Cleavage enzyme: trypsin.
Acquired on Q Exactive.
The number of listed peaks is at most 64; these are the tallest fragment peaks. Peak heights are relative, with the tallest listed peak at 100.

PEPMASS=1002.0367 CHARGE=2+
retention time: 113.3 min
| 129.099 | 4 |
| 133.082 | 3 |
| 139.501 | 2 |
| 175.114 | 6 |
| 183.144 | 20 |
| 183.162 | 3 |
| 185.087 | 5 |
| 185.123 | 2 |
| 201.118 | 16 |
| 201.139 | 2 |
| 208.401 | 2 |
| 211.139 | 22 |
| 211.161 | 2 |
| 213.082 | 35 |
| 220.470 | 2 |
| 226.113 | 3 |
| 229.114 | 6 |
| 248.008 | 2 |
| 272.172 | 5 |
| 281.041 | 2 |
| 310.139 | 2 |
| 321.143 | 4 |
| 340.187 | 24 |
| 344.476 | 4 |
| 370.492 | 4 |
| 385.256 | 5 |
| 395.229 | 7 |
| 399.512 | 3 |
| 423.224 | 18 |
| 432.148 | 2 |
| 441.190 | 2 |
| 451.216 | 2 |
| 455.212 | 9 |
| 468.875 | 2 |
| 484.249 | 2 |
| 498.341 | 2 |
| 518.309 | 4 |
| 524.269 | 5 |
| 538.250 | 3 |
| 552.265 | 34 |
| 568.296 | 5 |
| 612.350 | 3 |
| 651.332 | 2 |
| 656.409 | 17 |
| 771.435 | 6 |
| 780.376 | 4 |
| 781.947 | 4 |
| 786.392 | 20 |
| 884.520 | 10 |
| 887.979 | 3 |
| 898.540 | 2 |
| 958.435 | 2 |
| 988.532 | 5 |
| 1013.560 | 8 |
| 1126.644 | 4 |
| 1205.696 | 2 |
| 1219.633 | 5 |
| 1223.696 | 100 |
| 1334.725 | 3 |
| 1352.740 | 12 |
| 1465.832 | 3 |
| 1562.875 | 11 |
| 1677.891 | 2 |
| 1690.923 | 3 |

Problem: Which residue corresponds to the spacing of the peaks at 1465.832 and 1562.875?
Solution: The spacing of 97.043 matches proline (P), whose residue mass is 97.053.

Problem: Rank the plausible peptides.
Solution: DLPDPLEPLEIDGTLLPR
Match confidence: near certain

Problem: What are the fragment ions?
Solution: 229.114 b2, 272.172 y2, 310.139 int PDP, 340.187 int PLE, 385.256 y3, 423.224 int LPDP, 441.190 b4, 455.212 int DPLE, 498.341 y4, 538.250 b5, 552.265 int PDPLE, 568.296 int PLEID, 612.350 y11 2+, 651.332 b6, 656.409 y6, 771.435 y7, 780.376 b7, 781.947 y14 2+, 884.520 y8, 887.979 y16 2+, 1013.560 y9, 1126.644 y10, 1205.696 y11-H2O, 1223.696 y11, 1334.725 y12-H2O, 1352.740 y12, 1465.832 y13, 1562.875 y14, 1677.891 y15

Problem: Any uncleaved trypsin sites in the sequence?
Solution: No.